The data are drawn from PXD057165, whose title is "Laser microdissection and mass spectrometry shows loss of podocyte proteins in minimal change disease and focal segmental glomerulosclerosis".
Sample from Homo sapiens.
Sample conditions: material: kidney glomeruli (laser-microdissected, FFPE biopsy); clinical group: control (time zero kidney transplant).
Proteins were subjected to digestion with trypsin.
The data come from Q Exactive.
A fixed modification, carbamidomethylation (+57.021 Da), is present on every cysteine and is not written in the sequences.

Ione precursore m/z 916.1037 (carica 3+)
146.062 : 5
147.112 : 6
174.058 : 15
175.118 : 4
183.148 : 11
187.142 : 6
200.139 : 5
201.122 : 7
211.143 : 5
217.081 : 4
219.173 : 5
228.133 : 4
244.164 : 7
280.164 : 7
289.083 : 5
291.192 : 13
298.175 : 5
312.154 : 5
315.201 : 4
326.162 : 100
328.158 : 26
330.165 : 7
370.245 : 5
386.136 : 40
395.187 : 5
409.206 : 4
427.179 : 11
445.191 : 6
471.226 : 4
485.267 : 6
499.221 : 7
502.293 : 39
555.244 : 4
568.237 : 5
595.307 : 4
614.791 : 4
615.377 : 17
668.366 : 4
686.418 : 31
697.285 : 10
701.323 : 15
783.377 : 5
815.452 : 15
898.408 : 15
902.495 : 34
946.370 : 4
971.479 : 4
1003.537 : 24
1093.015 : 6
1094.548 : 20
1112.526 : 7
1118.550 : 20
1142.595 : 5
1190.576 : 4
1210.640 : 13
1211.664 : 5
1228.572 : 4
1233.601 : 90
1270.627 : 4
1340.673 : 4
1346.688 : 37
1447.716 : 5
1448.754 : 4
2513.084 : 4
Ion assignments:
y1+ 147.11
y4+ 502.29
y5+ 615.38
y6+ 686.42
y7+ 815.45
y8+ 902.50
y9+ 1003.54
y10+ 1118.55
y11+ 1233.60
y12+ 1346.69
y13+ 1447.72
b1+ 174.06
b2+ 289.08
b3+ 386.14
b4+ 499.22
y3-H2O+ 370.25
y4-NH3+ 485.27
b5-H2O+ 568.24
b6-H2O+ 697.29
a1+ 146.06
a4+ 471.23
int PL-CO 183.15
int LN-CO 200.14
int LS 201.12
int PL 211.14
int SE 217.08
int LN 228.13
int PLS-H2O 280.16
int PLS 298.18
int LSE-H2O 312.15
int LSE 330.17
int DDLT 445.19
Top candidate: [+42.0106]-MDPLSELQDDLTLDDTSEALNQLK, probability 0.99
Mods: acetylation on the N-terminus
Formula: C115H188N28O47S
Monoisotopic mass: 2745.2902 Da
Explained intensity: 60%
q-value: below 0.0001
From protein: Rho GTPase-activating protein 1 (ARHGAP1, Q07960)
Organism: Homo sapiens
Neutral mass: 2745.289 Da
Stretches of unproven order: S5-L11, N21-L23